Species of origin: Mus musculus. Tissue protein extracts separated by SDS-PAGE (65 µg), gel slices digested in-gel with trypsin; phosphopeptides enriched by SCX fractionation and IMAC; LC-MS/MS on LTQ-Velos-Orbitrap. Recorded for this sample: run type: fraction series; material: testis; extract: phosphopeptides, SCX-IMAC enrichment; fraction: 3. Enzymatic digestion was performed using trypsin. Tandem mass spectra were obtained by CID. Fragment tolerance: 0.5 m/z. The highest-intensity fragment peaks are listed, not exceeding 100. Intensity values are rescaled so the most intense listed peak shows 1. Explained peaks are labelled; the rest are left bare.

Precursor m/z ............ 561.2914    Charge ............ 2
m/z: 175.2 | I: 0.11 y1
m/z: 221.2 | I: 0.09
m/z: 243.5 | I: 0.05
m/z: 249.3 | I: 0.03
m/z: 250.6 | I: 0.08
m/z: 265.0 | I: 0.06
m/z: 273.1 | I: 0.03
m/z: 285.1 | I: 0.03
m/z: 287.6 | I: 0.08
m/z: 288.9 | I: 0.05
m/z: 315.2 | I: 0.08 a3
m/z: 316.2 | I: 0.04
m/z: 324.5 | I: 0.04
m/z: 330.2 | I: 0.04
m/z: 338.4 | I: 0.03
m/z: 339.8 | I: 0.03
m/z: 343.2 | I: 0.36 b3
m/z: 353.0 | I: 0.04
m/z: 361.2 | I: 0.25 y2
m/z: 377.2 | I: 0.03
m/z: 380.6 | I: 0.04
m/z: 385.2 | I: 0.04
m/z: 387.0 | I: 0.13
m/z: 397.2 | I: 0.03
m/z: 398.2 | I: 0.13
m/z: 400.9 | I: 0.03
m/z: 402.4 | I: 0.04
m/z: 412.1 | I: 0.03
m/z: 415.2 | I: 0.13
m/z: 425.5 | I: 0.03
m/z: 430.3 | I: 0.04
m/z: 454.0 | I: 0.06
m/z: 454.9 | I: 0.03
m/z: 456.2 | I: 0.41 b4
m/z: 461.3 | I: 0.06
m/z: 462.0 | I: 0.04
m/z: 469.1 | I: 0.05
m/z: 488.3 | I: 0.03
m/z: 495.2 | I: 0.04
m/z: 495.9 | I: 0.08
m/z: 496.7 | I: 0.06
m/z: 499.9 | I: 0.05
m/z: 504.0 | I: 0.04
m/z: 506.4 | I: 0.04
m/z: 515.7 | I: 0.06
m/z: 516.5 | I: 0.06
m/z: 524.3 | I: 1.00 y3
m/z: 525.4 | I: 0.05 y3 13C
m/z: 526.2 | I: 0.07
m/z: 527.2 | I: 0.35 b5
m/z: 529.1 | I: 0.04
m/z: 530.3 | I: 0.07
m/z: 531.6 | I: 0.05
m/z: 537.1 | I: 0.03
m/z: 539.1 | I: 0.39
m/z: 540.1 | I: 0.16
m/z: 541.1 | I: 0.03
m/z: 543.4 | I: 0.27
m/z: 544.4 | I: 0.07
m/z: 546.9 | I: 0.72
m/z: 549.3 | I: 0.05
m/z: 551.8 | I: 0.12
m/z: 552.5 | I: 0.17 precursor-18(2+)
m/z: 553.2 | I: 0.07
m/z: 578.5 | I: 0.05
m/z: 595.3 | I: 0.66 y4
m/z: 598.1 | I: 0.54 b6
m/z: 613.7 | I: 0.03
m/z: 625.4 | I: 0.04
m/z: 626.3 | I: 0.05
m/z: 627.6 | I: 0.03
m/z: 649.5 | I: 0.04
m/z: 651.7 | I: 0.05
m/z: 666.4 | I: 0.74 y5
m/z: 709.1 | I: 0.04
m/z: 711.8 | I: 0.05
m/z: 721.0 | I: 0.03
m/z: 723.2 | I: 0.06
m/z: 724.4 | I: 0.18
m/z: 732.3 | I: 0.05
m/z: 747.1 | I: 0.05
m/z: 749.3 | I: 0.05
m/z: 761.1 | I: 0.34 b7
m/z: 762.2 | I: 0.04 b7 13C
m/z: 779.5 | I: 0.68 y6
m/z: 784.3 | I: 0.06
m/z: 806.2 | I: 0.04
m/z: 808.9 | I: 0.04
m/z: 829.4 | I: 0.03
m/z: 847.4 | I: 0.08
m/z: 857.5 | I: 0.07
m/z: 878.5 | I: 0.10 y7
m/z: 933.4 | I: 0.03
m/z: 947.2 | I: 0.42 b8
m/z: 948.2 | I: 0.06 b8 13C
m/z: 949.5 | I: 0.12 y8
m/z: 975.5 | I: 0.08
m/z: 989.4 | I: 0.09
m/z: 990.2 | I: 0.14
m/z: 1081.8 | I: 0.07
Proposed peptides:
  (carb)-EAVLAAYWR, probability 90%
PTMs: carbamylation on the N-terminus; Theoretical neutral mass: 1120.5665 Da; Precursor error: +1.5 ppm; Explained intensity: 53%; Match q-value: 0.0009; Measured neutral mass: 1120.568 Da